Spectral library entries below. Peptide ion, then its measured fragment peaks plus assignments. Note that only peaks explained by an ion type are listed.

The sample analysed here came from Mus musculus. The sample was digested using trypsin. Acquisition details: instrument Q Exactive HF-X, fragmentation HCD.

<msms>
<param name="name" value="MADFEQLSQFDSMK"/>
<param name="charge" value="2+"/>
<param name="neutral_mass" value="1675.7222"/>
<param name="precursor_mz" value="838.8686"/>
<moz>120.081 129.102 147.113 175.090 201.124 203.085 318.112 365.185 392.145 405.177 463.183 480.209 594.221 627.279 755.342 842.369 955.449 1066.483 1083.510 1212.552 1359.613 1474.642</moz>
<rel>100 75 27 30 15 23 55 17 9 9 7 18 6 22 10 59 32 20 24 21 9 9</rel>
<annotation>"imm F" "y1-H2O" "y1" "a2" "int(LS)" "b2" "b3" "y3" "int(DFE)" "int(FEQ)" "y4-NH3" "y4" "b5" "y5" "y6" "y7" "y8" "y9-NH3" "y9" "y10" "y11" "y12"</annotation>
</msms>
Match confidence: confident, 99%